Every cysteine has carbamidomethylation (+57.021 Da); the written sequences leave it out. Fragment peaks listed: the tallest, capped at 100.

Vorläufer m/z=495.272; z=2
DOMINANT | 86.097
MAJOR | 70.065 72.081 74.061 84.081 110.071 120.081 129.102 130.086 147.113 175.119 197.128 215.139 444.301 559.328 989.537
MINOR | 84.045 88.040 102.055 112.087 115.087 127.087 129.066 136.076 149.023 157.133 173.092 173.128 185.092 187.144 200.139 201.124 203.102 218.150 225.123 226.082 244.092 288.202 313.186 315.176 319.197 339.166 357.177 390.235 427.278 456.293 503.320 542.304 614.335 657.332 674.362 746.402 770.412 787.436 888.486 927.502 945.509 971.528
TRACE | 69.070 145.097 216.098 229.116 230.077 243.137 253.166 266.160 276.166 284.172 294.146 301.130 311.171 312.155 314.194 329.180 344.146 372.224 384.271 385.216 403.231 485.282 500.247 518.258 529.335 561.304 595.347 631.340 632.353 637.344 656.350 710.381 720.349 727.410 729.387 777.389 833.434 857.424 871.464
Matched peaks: y1 +R 175.119, y3 +LR 444.301, y4 +D 559.328, y5 +D 674.362, y6 +I 787.436, y7 +T 888.486, b2 +TT 203.102, y2-NH3 314.194, y3-NH3 427.278, y4-NH3 542.304, y5-H2O 656.350, y5-NH3 657.332, y6-NH3 770.412, y6-H2O^2 385.216, y7-NH3 871.464, b2-H2O 185.092, a1 74.061, parent 989.537, int(IDD) 344.146, int(DDLR) 500.247, immonium L/I 86.097, immonium D 88.040, immonium R-NH3 112.087
Sequence: TTIDDLRR
Match probability: 99%
Chemical formula: C40H72N14O15
Calculated monoisotopic mass: 988.5302 Da
Share of listed intensity explained: 38%
Cleavages seen: 6 of 7
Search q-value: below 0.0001
Species: Schistosoma mansoni
Precursor neutral mass: 988.529 Da

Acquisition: The material is from Schistosoma mansoni. Sample details: material: male posterior third (back end); time: adult, 45 days after mouse infection; sex: male. Digestion enzyme: trypsin.